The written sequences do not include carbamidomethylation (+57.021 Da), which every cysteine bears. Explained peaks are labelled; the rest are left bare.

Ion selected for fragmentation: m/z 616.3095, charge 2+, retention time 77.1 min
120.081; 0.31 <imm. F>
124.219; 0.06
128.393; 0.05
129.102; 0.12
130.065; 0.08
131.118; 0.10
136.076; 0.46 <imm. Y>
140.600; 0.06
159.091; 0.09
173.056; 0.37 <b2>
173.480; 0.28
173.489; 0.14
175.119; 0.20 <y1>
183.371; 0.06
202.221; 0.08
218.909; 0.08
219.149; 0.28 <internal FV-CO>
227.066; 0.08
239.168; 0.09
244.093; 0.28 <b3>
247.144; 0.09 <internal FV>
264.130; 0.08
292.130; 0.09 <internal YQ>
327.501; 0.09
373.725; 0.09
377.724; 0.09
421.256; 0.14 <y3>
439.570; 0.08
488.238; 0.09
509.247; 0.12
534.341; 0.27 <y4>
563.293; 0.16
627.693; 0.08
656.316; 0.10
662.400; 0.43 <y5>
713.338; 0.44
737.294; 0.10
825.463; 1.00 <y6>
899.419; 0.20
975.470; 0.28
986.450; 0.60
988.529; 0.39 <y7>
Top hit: DGAYYQLFVR
How sure: 99%
Next best: nothing close
Calculated mass: 1230.6033 Da | Share of listed intensity explained: 52% | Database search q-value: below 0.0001 | Stretches of unproven order: D1-G2, F8-V9

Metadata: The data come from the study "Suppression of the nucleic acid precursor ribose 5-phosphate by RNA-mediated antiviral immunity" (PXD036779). The sample material stems from Homo sapiens. Recorded for this sample: strain: HEK293 (PKR suppressed); material: cells; time: 48 h after transfection; extract: GFP-Trap pull-down, tryptic digest. Proteins were proteolysed with trypsin. Spectrometer: Orbitrap Fusion.